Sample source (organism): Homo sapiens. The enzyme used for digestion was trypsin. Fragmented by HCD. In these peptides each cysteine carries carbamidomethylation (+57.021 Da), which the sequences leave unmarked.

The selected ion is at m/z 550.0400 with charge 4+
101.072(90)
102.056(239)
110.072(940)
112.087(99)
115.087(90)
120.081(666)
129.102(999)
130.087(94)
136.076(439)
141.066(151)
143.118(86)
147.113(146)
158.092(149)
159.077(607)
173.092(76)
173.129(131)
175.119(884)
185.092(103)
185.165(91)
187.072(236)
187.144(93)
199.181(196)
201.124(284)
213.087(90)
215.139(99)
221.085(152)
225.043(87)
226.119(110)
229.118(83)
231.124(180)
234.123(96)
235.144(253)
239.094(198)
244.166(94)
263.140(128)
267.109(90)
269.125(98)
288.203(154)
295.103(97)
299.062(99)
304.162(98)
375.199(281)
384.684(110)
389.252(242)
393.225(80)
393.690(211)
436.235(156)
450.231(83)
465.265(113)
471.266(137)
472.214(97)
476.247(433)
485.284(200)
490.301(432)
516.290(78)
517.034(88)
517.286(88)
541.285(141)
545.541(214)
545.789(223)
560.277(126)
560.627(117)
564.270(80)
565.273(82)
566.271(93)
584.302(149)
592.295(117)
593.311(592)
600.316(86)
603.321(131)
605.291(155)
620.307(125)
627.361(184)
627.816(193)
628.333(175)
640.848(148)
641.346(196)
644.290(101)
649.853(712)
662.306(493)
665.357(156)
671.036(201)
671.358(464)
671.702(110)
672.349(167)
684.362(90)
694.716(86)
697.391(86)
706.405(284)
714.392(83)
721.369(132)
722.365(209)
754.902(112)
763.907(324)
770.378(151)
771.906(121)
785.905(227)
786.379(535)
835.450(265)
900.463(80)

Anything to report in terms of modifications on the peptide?
Negative.

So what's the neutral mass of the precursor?
From (m/z − 1.00728) × 4 we get 2196.131 Da.

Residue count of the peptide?
Residue count: 18.

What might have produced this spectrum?
DAERAKDILCRLEHTTLR - 90%

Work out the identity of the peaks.
102.06 -> Imm-E; 110.07 -> Imm-H; 112.09 -> Imm-R-NH3; 158.09 -> y1-NH3; 159.08 -> a2; 175.12 -> y1; 187.07 -> b2; 187.14 -> int(TL-CO); 201.12 -> int(DI-CO); 215.14 -> int(TL); 229.12 -> int(DI); 267.11 -> int(EH); 288.20 -> y2; 384.68 -> b7-H2O++; 389.25 -> y3; 393.69 -> b7++; 450.23 -> b8++; 471.27 -> y11+++; 472.21 -> b4; 485.28 -> int(ERAK); 490.30 -> y4; 545.54 -> parent-H2O++++; 545.79 -> parent-NH3++++; 584.30 -> y9-H2O++; 593.31 -> y9++; 627.36 -> y5; 640.85 -> y10-H2O++; 641.35 -> y10-NH3++; 649.85 -> y10++; 671.04 -> y16+++; 671.36 -> b6; 694.72 -> y17+++; 697.39 -> y11-H2O++; 706.41 -> y11++; 754.90 -> y12-H2O++; 763.91 -> y12++; 785.91 -> b13++; 786.38 -> b7

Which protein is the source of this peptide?
DNA-directed RNA polymerase II subunit RPB1 (POLR2A, P24928), residues 1150 to 1167.